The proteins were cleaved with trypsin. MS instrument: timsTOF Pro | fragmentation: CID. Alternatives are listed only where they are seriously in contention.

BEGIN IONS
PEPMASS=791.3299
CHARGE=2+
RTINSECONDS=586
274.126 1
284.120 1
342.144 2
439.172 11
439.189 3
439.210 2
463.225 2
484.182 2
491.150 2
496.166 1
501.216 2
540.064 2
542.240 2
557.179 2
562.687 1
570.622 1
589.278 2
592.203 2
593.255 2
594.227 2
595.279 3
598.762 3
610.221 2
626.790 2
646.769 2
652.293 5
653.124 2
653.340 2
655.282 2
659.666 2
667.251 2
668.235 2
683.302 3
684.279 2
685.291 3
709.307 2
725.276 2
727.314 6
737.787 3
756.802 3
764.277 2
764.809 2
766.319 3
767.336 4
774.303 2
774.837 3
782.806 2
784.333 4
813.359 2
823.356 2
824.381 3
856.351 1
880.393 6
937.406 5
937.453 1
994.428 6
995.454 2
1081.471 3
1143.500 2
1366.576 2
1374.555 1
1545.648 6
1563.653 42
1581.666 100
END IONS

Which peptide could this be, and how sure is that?
QSGGGNSGGGGGGGRPC(+57.02)Y (very strong, 99%)

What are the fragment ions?
1581.666 p+ | 439.172 y3+ | 727.314 y17++ | 880.393 y9+ | 994.428 y11+ | 937.406 y10+ | 652.293 y5+ | 595.279 y4+ | 766.319 y7+ | 1081.471 y12+ | 782.806 p-NH3++ | 646.769 y15-NH3++ | 484.182 b6-NH3+ | 655.282 y15++ | 1366.576 y16+ | 501.216 b6+ | 823.356 y8+ | 709.307 y6+ | 684.279 b9-H2O+ | 1143.500 b15+

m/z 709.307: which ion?
At m/z 709.307: y6+, corresponding to the last 6 residues (GGRPCY), charge 1+.

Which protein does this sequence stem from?
Cold shock domain-containing protein 3 (CSP3, Q94C69), residues 147 to 164 (shared; other genes: 4).

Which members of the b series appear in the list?
b6 and b15.